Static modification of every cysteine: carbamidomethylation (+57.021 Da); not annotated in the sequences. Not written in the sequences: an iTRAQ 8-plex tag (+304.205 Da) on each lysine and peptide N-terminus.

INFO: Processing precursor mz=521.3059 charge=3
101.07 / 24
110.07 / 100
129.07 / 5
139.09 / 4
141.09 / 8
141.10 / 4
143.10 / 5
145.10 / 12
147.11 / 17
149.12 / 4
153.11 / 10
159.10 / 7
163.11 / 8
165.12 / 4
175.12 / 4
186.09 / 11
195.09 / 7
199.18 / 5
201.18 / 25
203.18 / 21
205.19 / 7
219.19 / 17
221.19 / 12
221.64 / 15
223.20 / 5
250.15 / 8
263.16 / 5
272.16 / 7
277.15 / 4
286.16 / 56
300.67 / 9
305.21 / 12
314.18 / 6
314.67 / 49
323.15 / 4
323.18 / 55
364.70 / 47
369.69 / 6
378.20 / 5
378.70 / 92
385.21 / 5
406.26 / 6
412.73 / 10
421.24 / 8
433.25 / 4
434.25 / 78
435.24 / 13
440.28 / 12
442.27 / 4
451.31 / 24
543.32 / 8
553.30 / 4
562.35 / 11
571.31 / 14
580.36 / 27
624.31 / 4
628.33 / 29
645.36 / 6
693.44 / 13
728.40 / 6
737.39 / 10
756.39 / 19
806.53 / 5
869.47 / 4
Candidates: {"EHGQLIEK": "99%"}
Chemical formula: C55[13C]14H116N18[15N]2O20 | Bond coverage: 7 of 7 | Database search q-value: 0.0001 | Precursor neutral mass: 1560.896 Da
Fragment assignments: 451.31 (y1), 580.36 (y2), 693.44 (y3), 806.53 (y4), 434.25 (b1), 571.31 (b2), 286.16 (b2^2+), 628.33 (b3), 314.67 (b3^2+), 756.39 (b4), 378.70 (b4^2+), 869.47 (b5), 435.24 (b5^2+), 562.35 (y2-18), 553.30 (b2-18), 277.15 (b2-18^2+), 369.69 (b4-18^2+), 406.26 (a1), 543.32 (a2), 728.40 (a4), 186.09 (int GQ), 195.09 (int HG), 323.15 (int HGQ), 101.07 (immonium Q), 110.07 (immonium H), 305.21 (intact tag)

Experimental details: Organism: Capra hircus. The sample: strain: Anhui white goat; material: ovary; itraq mix: prepubertal and pubertal ovaries. Enzyme: trypsin. Spectrometer: Q Exactive HF.